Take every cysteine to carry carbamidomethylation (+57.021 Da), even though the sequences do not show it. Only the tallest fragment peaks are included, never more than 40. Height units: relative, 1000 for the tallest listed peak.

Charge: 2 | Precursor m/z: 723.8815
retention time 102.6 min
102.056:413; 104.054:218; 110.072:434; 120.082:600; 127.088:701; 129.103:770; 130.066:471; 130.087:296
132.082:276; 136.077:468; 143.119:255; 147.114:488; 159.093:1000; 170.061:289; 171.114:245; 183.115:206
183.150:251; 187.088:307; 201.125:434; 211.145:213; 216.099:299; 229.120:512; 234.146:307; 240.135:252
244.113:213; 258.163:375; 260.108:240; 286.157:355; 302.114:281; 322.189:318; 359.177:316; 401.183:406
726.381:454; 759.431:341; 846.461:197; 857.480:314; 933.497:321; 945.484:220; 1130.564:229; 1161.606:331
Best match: VWDLSSPLETTAK, very high, 99%
Chemical formula: C65H103N15O22 | Precursor mass error: +5.7 ppm | Bonds covered: 6 of 12 | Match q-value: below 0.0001 | Taxon: Candida albicans | Precursor neutral mass: 1445.748 Da
Interpreted peaks:
102.056:413 (immonium E); 104.054:218 (n/a); 110.072:434 (n/a); 120.082:600 (n/a); 127.088:701 (n/a); 129.103:770 (y1-H2O); 130.066:471 (n/a); 130.087:296 (y1-NH3)
132.082:276 (n/a); 136.077:468 (n/a); 143.119:255 (n/a); 147.114:488 (y1); 159.093:1000 (immonium W); 170.061:289 (n/a); 171.114:245 (n/a); 183.115:206 (n/a)
183.150:251 (n/a); 187.088:307 (n/a); 201.125:434 (y2-NH3); 211.145:213 (n/a); 216.099:299 (n/a); 229.120:512 (n/a); 234.146:307 (n/a); 240.135:252 (n/a)
244.113:213 (n/a); 258.163:375 (a2); 260.108:240 (n/a); 286.157:355 (b2); 302.114:281 (n/a); 322.189:318 (n/a); 359.177:316 (n/a); 401.183:406 (b3)
726.381:454 (n/a); 759.431:341 (y7); 846.461:197 (y8); 857.480:314 (n/a); 933.497:321 (y9); 945.484:220 (n/a); 1130.564:229 (n/a); 1161.606:331 (y11)

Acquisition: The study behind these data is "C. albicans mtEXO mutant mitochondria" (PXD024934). Organism: Candida albicans. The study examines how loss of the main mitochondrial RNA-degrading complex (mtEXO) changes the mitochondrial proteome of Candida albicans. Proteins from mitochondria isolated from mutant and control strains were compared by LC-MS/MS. The sample: material: isolated mitochondria; extract: FASP trypsin digest. The digestion used trypsin. Tandem mass spectra were obtained on LTQ Orbitrap Elite by means of HCD fragmentation.